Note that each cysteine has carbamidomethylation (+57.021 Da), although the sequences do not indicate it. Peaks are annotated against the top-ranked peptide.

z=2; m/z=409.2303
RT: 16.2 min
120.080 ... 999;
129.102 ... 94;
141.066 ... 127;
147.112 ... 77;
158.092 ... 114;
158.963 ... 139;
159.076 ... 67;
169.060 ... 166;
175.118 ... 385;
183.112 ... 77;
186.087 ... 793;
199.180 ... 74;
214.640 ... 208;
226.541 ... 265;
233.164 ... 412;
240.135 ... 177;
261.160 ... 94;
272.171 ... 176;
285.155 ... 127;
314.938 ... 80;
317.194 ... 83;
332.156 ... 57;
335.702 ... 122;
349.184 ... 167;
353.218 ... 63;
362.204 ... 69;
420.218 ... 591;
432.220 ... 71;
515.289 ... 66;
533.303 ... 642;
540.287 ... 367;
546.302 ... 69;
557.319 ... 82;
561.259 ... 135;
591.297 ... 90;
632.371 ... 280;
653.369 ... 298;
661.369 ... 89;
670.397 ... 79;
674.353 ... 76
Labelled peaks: internal-AS-H2O = 141.066 | a2 = 158.092 | internal-AS = 159.076 | b2-NH3 = 169.060 | y1 = 175.118 | b2 = 186.087 | b3 = 285.155 | y3-NH3 = 332.156 | y3 = 349.184 | y4 = 420.218 | y5-H2O = 515.289 | y5 = 533.303 | y6 = 632.371
Proposed sequence: ANVLASSR
Confidence: 0.99
Lower-ranked matches: none
Modifications: none
Molecular formula: C33H60N12O12
Calculated monoisotopic mass: 816.4454 Da
Residues the ladder does not order: A1-N2

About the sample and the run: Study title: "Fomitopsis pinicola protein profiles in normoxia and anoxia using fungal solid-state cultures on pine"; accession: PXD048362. Material from Fomitopsis pinicola was analysed. Protease: trypsin. Analysis was carried out on Orbitrap Exploris 480.